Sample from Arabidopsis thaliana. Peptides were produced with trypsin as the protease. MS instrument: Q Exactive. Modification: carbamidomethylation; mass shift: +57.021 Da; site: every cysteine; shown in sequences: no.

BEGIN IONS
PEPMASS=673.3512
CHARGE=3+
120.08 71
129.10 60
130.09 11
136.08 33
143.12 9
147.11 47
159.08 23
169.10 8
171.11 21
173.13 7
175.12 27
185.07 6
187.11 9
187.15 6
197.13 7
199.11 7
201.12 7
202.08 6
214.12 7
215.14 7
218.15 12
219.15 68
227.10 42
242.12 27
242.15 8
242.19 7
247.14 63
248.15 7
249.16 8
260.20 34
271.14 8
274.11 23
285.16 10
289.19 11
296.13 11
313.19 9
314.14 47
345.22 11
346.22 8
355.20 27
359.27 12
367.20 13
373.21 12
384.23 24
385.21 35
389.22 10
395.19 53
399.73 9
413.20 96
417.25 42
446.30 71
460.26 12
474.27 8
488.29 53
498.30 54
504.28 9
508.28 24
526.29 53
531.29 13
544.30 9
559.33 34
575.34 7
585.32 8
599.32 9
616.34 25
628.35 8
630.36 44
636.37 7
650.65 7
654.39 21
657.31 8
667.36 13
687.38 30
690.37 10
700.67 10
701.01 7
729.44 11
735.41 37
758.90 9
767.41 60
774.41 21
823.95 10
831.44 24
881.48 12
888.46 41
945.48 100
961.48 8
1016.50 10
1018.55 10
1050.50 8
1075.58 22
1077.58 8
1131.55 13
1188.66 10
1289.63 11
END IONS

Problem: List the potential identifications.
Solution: FVVAAAAVSADAGGGSAQAGAAAK
Reliability: 99%
Alternatives: none

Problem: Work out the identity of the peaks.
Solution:
ion	m/z
y1	147.11
y2	218.15
y3	289.19
y7	616.34
y8	687.38
y9	774.41
y10	831.44
y11	888.46
y12	945.48
y13	1016.50
y14	1131.55
y16	1289.63
b2	247.14
b3	346.22
b4	417.25
b5	488.29
b6	559.33
b7	630.36
b8	729.44
y1-H2O	129.10
y1-NH3	130.09
y2-NH3	201.12
y7-NH3	599.32
a2	219.15
int(GGS)	202.08
int(AAA)	214.12
int(VAA)	242.15
int(AQA)	271.14
int(SAD)	274.11
int(AAAA)	285.16
int(VAAA)	313.19
imm. F	120.08

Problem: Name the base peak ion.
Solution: It is y12 at m/z 945.48: the last 12 residues (GGGSAQAGAAAK), charge 1+.

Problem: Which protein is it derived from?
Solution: Large ribosomal subunit protein uL10x (RPP0C, P57691), residues 277 to 300; it is shared, with other genes numbering 2.

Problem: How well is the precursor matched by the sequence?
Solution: We calculate m/z 673.3482, so the error is +4.4 ppm.

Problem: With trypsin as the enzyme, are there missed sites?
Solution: Missed sites: 0.